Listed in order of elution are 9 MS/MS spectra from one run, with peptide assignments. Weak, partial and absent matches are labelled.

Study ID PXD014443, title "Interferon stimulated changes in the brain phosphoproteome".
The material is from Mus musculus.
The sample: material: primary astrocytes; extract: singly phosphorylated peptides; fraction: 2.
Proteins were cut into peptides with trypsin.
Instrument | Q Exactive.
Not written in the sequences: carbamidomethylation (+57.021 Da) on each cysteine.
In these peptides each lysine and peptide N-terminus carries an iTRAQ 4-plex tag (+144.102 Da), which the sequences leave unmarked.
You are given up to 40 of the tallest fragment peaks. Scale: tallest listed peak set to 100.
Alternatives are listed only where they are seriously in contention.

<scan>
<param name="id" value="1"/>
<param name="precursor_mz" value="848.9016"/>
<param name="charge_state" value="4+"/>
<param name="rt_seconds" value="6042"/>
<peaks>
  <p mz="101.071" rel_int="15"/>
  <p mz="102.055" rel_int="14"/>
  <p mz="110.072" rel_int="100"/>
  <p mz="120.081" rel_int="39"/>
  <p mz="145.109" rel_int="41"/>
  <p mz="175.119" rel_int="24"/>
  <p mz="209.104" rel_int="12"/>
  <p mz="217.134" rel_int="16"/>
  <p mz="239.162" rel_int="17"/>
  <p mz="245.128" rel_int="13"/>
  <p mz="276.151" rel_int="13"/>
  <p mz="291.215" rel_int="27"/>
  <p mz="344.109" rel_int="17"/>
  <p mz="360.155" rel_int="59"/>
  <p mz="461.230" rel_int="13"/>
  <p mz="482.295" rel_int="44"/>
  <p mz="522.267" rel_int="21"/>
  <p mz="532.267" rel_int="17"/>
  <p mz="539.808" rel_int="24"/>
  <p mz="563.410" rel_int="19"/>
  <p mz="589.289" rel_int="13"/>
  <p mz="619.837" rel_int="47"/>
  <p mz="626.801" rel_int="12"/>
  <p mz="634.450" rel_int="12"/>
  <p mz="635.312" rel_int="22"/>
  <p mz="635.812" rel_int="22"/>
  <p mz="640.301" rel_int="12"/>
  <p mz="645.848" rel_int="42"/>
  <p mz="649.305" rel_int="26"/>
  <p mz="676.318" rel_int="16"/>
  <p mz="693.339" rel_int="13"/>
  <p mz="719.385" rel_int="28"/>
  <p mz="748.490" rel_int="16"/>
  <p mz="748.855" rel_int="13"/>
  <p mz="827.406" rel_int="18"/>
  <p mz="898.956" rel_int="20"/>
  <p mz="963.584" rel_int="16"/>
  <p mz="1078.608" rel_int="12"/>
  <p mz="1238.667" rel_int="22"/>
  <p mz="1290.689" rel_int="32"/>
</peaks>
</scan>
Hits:
1) MGQAGST(+79.97)ISNSHAQPFDFPDDSQNAKK selected as M+2 | 0.45
2) MGQAGSTISNS(+79.97)HAQPFDFPDDSQNAKK selected as M+2 | 0.25
3) MGQAGSTIS(+79.97)NSHAQPFDFPDDSQNAKK selected as M+2 | 0.25
4) MGQAGS(+79.97)TISNSHAQPFDFPDDSQNAKK selected as M+2 | 0.05
The doubt is over which residue is modified.
Interpreted peaks for the leading candidate:
* 101.07 = imm. Q
* 110.07 = imm. H
* 120.08 = imm. F
* 145.11 = intact tag
* 209.10 = int HA
* 217.13 = int PF-CO
* 245.13 = int PF
* 276.15 = b1
* 291.22 = y1
* 360.16 = int PFD
* 461.23 = b3
* 482.30 = y6++
* 532.27 = b4
* 539.81 = y7++
* 563.41 = y2
* 589.29 = b5
* 634.45 = y3
* 645.85 = y9++
* 649.31 = b12-H3PO4++
* 676.32 = b6
* 719.39 = y10++
* 748.49 = y4
* 748.86 = b14-H3PO4++
* 898.96 = y13++
* 963.58 = y6
* 1078.61 = y7
* 1290.69 = y9

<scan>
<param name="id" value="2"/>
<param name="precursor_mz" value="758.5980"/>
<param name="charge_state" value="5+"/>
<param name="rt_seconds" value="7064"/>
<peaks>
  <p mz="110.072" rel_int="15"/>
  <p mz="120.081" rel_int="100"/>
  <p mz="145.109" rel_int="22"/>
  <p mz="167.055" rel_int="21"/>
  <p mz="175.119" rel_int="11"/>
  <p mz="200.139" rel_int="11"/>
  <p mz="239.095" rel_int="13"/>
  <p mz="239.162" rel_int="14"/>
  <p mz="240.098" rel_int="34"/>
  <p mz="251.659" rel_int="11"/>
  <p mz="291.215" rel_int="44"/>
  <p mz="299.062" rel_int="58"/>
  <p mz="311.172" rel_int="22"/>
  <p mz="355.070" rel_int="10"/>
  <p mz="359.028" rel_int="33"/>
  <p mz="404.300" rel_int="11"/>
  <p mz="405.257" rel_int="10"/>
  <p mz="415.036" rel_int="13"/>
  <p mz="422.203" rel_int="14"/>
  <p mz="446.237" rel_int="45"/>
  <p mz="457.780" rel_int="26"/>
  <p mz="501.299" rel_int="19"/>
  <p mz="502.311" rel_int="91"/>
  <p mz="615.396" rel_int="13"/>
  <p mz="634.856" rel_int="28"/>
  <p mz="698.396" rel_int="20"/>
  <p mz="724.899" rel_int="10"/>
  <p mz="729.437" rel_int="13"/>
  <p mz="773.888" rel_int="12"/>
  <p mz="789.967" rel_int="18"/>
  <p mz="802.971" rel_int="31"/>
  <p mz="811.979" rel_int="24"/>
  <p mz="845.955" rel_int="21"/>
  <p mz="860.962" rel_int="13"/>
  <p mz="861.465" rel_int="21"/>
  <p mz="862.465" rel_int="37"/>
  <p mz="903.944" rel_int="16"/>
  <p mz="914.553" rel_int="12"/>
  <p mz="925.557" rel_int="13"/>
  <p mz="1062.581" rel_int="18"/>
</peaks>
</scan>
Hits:
1) TAEPVKSPTS(+79.97)PTQNLFPASKTS(+79.97)PVNLPNK selected as M+2 | 0.50
2) TAEPVKS(+79.97)PTSPTQNLFPASKTS(+79.97)PVNLPNK selected as M+2 | 0.10
3) TAEPVKSPTS(+79.97)PTQNLFPAS(+79.97)KTSPVNLPNK selected as M+2 | 0.05
4) TAEPVKSPTS(+79.97)PTQNLFPASKT(+79.97)SPVNLPNK selected as M+2 | 0.05
5) something unlisted | 0.30
The doubt is over which residue is modified.
Interpreted peaks for the leading candidate:
* 120.08 = imm. F
* 145.11 = intact tag
* 251.66 = y3++
* 291.22 = y1
* 311.17 = int PVN
* 405.26 = y2
* 446.24 = b3
* 457.78 = b6++
* 501.30 = b7++
* 502.31 = y3
* 615.40 = y4
* 634.86 = b10-H3PO4++
* 724.90 = y10-NH3++
* 729.44 = y5
* 773.89 = b12-H2O++
* 811.98 = y13-H3PO4++
* 860.96 = y13++
* 861.47 = y13++ M+1
* 903.94 = b14++
* 914.55 = b6
* 925.56 = y7

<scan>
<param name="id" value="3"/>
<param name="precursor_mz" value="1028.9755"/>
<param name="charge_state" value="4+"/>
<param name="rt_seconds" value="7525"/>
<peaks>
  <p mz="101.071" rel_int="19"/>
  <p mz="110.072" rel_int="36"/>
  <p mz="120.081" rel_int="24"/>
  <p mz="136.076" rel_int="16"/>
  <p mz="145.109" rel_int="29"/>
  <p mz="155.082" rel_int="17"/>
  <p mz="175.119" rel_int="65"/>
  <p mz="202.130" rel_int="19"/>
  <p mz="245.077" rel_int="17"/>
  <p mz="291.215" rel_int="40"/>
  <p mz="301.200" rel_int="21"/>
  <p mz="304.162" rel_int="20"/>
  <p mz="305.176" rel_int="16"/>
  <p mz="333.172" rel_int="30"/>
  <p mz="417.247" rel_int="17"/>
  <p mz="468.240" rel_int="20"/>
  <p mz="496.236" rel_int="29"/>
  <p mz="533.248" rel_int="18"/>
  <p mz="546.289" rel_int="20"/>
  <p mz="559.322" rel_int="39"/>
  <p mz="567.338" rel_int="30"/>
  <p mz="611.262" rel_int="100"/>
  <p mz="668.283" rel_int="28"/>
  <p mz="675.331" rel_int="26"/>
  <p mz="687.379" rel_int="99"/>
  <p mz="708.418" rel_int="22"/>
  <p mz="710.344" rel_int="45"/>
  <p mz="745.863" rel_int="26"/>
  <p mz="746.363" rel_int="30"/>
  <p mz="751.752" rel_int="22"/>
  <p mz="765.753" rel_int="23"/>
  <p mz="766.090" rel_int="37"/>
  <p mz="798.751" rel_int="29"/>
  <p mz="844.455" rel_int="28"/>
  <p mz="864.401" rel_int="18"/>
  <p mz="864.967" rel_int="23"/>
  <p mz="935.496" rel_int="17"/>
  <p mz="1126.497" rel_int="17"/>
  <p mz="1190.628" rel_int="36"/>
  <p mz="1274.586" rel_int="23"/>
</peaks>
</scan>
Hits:
1) GMYDGPVFDLTTT(+79.97)PKGGT(+79.97)PAGSTRGS(+79.97)PTRPNPPVR | 0.20
2) GMYDGPVFDLTTT(+79.97)PKGGT(+79.97)PAGS(+79.97)TRGSPTRPNPPVR | 0.10
3) GMYDGPVFDLTTT(+79.97)PKGGT(+79.97)PAGSTRGSPT(+79.97)RPNPPVR | 0.05
4) GMYDGPVFDLT(+79.97)TTPKGGT(+79.97)PAGSTRGS(+79.97)PTRPNPPVR | 0.05
5) something unlisted | 0.60
The doubt is over which residue is modified.
Interpreted peaks for the leading candidate:
* 120.08 = imm. F
* 136.08 = imm. Y
* 145.11 = intact tag
* 175.12 = y1
* 202.13 = b1
* 305.18 = a2
* 333.17 = b2
* 468.24 = a3
* 496.24 = b3
* 611.26 = b4
* 668.28 = b5
* 864.40 = b7
* 864.97 = y17-H3PO4++
* 1126.50 = b9

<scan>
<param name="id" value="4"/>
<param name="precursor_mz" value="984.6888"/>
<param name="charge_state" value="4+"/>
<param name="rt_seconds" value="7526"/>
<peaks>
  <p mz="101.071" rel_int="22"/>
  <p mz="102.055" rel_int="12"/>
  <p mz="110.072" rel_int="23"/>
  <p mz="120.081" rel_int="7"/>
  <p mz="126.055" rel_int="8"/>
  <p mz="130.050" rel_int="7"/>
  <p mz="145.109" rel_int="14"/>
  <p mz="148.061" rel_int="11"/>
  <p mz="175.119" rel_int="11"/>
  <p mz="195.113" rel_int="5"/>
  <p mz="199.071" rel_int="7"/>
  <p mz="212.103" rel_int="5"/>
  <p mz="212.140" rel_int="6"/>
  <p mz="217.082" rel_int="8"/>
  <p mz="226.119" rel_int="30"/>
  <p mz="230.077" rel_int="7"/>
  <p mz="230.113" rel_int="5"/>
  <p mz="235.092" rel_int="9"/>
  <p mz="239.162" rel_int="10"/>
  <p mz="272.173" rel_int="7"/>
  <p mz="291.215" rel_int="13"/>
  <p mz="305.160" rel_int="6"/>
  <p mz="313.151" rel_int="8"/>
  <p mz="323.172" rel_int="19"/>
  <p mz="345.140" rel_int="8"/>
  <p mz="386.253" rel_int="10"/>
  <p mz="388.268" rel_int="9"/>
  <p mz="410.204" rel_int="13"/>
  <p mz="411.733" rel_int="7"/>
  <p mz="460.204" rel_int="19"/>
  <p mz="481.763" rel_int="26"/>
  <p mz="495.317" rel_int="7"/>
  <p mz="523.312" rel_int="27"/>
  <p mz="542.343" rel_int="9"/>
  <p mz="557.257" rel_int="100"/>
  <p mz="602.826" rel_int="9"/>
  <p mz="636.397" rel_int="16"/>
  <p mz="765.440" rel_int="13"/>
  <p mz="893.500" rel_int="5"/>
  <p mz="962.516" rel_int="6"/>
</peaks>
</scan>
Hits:
1) QLHIEGAS(+79.97)LELSDDDTESKTS(+79.97)DVNDTQPPQSE selected as M+2 | 0.20
2) QLHIEGAS(+79.97)LELS(+79.97)DDDTESKTSDVNDTQPPQSE selected as M+2 | 0.15
3) QLHIEGAS(+79.97)LELSDDDTES(+79.97)KTSDVNDTQPPQSE selected as M+2 | 0.15
4) QLHIEGAS(+79.97)LELSDDDT(+79.97)ESKTSDVNDTQPPQSE selected as M+2 | 0.10
5) something unlisted | 0.40
The doubt is over which residue is modified.
Interpreted peaks for the leading candidate:
* 101.07 = imm. Q
* 102.06 = imm. E
* 110.07 = imm. H
* 130.05 = y1-H2O
* 145.11 = intact tag
* 148.06 = y1
* 195.11 = int PP
* 212.10 = int TQ-H2O
* 217.08 = y2-H2O
* 226.12 = int QP
* 230.08 = int ND
* 230.11 = int TQ
* 235.09 = y2
* 313.15 = int PQS
* 323.17 = int QPP
* 345.14 = y3-H2O
* 386.25 = b2
* 410.20 = int PPQS
* 411.73 = b6++
* 460.20 = y4
* 481.76 = b8-H3PO4++
* 495.32 = a3
* 523.31 = b3
* 557.26 = y5
* 602.83 = b10-H3PO4++
* 636.40 = b4
* 765.44 = b5
* 893.50 = b7
* 962.52 = b8-H3PO4

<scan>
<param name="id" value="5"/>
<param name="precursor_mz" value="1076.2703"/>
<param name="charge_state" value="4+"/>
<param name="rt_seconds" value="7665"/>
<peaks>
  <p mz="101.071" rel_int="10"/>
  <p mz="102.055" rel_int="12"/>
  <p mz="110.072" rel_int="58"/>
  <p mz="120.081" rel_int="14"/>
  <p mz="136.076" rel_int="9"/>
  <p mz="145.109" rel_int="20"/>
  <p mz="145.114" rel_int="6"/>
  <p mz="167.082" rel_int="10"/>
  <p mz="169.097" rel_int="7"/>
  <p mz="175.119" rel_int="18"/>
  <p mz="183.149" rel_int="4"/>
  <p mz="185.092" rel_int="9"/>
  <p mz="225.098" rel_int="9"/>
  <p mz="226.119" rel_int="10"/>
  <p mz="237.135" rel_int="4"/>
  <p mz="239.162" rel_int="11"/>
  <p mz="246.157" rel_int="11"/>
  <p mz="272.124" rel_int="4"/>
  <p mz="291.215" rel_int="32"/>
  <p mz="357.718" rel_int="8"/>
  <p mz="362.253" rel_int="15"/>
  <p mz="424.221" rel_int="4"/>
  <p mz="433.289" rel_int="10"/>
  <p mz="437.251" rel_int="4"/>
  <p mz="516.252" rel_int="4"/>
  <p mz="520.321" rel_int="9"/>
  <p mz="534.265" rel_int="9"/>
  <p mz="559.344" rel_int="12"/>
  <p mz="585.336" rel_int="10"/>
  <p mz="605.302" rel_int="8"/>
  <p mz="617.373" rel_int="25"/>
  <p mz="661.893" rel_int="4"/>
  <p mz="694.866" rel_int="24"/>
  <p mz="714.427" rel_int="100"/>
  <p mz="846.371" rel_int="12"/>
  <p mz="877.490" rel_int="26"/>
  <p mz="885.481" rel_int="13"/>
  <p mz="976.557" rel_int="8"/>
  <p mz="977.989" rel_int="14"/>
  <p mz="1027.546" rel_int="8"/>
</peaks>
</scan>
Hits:
1) TSSNASTISGRLS(+79.97)PIM(+15.99)TEQDDLGDGDVHSLVYPPSAAK selected as M+1 | 0.50
2) TSSNAS(+79.97)TISGRLSPIM(+15.99)TEQDDLGDGDVHSLVYPPSAAK selected as M+1 | 0.20
3) TSSNAST(+79.97)ISGRLSPIM(+15.99)TEQDDLGDGDVHSLVYPPSAAK selected as M+1 | 0.10
4) TSSNASTIS(+79.97)GRLSPIM(+15.99)TEQDDLGDGDVHSLVYPPSAAK selected as M+1 | 0.05
5) something unlisted | 0.15
The doubt is over which residue is modified.
Interpreted peaks for the leading candidate:
* 101.07 = imm. Q
* 102.06 = imm. E
* 110.07 = imm. H
* 136.08 = imm. Y
* 145.11 = intact tag
* 167.08 = int PS-H2O
* 185.09 = int PS
* 225.10 = int HS
* 237.14 = int VH
* 246.16 = b1
* 272.12 = int GDV
* 291.22 = y1
* 357.72 = y6++
* 362.25 = y2
* 424.22 = int PPSAA
* 433.29 = y3
* 437.25 = int VHSL
* 516.25 = b4-H2O
* 520.32 = y4
* 534.27 = b4
* 605.30 = b5
* 617.37 = y5
* 694.87 = b13-H3PO4++
* 714.43 = y6
* 877.49 = y7
* 976.56 = y8

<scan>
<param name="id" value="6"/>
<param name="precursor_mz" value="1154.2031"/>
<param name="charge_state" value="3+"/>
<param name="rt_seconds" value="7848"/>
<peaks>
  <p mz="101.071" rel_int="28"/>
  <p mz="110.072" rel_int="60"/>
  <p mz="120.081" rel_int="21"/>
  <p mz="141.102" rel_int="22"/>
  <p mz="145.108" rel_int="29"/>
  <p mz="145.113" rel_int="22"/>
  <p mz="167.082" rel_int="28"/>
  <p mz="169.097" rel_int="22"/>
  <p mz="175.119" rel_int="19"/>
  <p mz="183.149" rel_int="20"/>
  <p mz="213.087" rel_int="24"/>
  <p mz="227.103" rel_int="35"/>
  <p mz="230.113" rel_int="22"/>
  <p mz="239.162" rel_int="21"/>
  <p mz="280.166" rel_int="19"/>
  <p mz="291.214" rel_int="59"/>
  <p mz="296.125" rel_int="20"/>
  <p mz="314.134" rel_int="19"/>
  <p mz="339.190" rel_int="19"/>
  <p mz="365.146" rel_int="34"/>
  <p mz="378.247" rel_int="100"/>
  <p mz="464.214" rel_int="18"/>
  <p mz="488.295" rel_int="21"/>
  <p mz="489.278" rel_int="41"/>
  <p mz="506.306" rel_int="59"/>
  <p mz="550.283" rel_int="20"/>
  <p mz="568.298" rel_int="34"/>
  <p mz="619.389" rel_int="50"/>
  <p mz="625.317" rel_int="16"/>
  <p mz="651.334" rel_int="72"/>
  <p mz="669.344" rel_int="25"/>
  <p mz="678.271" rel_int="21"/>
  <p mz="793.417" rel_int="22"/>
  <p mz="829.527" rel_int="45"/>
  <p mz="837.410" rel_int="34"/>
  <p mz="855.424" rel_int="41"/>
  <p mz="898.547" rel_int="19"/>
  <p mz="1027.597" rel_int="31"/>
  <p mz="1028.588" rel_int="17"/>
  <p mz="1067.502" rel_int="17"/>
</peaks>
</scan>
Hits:
1) GHTQTWPDTSS(+79.97)PEVMQTQVES(+79.97)PLLQSK selected as M+1 | 0.55
2) GHTQTWPDTS(+79.97)SPEVMQTQVES(+79.97)PLLQSK selected as M+1 | 0.15
3) GHTQTWPDTSSPEVMQT(+79.97)QVES(+79.97)PLLQSK selected as M+1 | 0.10
4) GHTQTWPDT(+79.97)SSPEVMQTQVES(+79.97)PLLQSK selected as M+1 | 0.05
The doubt is over which residue is modified.
Interpreted peaks for the leading candidate:
* 101.07 = imm. Q
* 110.07 = imm. H
* 145.11 = intact tag
* 213.09 = int PD
* 227.10 = int PE
* 230.11 = int TQ
* 291.21 = y1
* 296.13 = int PDT-H2O
* 314.13 = int PDT
* 339.19 = b2
* 378.25 = y2
* 488.30 = y3-H2O
* 489.28 = y3-NH3
* 506.31 = y3
* 550.28 = b4-H2O
* 568.30 = b4
* 619.39 = y4
* 651.33 = b5-H2O
* 669.34 = b5
* 829.53 = y6
* 837.41 = b6-H2O
* 855.42 = b6
* 898.55 = y7-H3PO4
* 1027.60 = y8-H3PO4
* 1067.50 = b8

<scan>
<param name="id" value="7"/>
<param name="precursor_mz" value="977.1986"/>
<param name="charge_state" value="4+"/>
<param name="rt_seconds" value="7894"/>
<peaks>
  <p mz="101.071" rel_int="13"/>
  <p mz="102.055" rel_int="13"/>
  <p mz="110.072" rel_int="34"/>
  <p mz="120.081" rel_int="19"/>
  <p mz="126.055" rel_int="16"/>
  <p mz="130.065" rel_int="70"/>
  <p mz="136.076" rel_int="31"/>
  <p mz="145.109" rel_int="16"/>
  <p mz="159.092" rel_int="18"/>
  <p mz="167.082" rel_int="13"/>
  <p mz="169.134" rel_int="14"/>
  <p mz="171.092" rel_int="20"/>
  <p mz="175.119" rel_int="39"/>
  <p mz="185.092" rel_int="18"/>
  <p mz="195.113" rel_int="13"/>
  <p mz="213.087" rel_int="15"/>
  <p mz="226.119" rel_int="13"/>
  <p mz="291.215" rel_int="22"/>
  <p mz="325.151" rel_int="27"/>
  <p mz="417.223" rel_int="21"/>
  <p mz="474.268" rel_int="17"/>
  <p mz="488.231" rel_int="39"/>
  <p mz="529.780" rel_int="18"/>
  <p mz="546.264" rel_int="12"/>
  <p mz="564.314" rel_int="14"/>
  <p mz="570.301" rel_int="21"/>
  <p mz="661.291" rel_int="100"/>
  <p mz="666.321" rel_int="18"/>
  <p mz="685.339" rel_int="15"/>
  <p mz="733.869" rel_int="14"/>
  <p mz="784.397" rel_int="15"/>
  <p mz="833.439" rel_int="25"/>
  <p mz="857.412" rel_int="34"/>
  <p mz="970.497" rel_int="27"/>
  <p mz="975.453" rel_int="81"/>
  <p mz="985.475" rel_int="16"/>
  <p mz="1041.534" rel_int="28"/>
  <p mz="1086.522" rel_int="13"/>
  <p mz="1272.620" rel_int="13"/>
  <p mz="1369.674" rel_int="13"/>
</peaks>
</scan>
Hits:
1) RPYTGNPQYTYNNWS(+79.97)PPVQSNETSNGYFLER selected as M+2 | 0.55
2) RPYTGNPQYTYNNWSPPVQS(+79.97)NETSNGYFLER selected as M+2 | 0.20
3) something unlisted | 0.25
The doubt is over which residue is modified.
Interpreted peaks for the leading candidate:
* 101.07 = imm. Q
* 102.06 = imm. E
* 120.08 = imm. F
* 136.08 = imm. Y
* 145.11 = intact tag
* 159.09 = imm. W
* 175.12 = y1
* 417.22 = b6++
* 529.78 = b8++
* 564.31 = y4
* 784.40 = y6
* 833.44 = b6
* 857.41 = b13++
* 985.48 = y8
* 1041.53 = b8-NH3
* 1086.52 = y9

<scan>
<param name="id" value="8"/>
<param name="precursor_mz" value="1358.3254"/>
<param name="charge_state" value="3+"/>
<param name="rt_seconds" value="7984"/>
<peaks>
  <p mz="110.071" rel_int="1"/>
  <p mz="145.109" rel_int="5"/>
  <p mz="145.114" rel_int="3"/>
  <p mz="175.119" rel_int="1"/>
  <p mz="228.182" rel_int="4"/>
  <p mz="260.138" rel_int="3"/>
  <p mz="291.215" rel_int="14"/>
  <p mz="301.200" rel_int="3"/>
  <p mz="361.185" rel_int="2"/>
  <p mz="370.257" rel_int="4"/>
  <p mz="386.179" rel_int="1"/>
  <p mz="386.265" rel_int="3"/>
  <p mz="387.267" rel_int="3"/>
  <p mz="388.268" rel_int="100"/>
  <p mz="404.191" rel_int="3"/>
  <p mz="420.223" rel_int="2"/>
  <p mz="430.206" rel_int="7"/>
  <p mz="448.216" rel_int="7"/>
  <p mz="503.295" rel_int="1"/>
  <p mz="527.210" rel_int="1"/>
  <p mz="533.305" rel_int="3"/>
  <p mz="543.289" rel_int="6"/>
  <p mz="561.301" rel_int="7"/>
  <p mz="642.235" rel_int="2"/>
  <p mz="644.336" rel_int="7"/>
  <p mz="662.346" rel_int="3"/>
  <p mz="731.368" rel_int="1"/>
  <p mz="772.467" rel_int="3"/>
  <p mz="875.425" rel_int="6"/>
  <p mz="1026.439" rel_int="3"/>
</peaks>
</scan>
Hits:
1) DTSLTSGS(+79.97)PTSDLGQTWNNSKLPGEDQNGLVDPK selected as M+2 | 0.40
2) DTSLTS(+79.97)GSPTSDLGQTWNNSKLPGEDQNGLVDPK selected as M+2 | 0.15
3) DTSLTS(+79.97)GSPTSDLGQTWNNSKLPGEDQN(+0.98)GLVDPK selected as M+1 | 0.15
4) something unlisted | 0.30
Interpreted peaks for the leading candidate:
* 145.11 = intact tag
* 260.14 = b1
* 291.22 = y1
* 361.19 = b2
* 370.26 = y2-H2O
* 388.27 = y2
* 420.22 = a3
* 430.21 = b3-H2O
* 448.22 = b3
* 503.30 = y3
* 527.21 = int PGEDQ
* 533.31 = a4
* 543.29 = b4-H2O
* 561.30 = b4
* 644.34 = b5-H2O
* 662.35 = b5
* 731.37 = b6-H2O
* 772.47 = y6
* 875.43 = b8-H3PO4

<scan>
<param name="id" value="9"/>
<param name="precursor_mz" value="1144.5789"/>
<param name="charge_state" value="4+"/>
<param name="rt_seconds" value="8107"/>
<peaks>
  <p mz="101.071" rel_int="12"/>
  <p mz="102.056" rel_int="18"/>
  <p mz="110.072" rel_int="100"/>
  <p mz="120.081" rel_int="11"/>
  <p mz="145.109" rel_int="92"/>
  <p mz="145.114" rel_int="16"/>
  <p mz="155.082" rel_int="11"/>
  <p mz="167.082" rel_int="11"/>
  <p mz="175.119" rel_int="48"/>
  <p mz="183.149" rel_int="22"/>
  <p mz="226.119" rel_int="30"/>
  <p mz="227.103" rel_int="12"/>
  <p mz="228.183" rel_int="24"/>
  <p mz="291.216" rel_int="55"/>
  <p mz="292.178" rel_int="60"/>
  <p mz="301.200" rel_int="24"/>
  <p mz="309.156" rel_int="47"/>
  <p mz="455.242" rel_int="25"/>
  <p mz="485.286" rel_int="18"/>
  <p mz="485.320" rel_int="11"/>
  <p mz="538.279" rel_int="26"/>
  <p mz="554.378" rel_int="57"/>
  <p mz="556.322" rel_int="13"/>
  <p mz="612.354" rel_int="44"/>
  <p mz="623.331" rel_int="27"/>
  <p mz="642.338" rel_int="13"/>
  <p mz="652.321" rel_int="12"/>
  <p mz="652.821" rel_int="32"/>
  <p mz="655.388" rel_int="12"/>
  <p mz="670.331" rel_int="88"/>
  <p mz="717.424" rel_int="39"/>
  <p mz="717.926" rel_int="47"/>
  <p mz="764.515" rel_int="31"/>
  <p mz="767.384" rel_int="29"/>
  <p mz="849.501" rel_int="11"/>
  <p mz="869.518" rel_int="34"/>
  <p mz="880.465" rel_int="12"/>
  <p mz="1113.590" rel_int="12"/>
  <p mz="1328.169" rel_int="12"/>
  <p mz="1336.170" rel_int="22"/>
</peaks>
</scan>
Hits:
1) FYTNPIAKPIPQTPESVGNKNNSSSNVEDT(+79.97)IVALNM(+15.99)R selected as M+1 | 0.15
2) FYTNPIAKPIPQT(+79.97)PESVGNKNNSSSNVEDTIVALNM(+15.99)R selected as M+1 | 0.10
3) FYTNPIAKPIPQTPESVGNKNNSSS(+79.97)NVEDTIVALNM(+15.99)R selected as M+1 | 0.05
4) FYTNPIAKPIPQTPESVGNKNNSS(+79.97)SNVEDTIVALNM(+15.99)R selected as M+1 | 0.05
5) something unlisted | 0.65
The doubt is over which residue is modified.
Interpreted peaks for the leading candidate:
* 101.07 = imm. Q
* 102.06 = imm. E
* 120.08 = imm. F
* 145.11 = intact tag
* 175.12 = y1
* 292.18 = b1
* 455.24 = b2
* 485.29 = y4-CH4SO
* 538.28 = b3-H2O
* 554.38 = int PIAK
* 556.32 = y5-CH4SO
* 612.35 = b8++
* 642.34 = a4
* 652.32 = b4-H2O
* 655.39 = y6-CH4SO
* 670.33 = b4
* 717.42 = b10++
* 717.93 = b10++ M+1
* 764.52 = int PIAKPI
* 767.38 = b5
* 880.47 = b6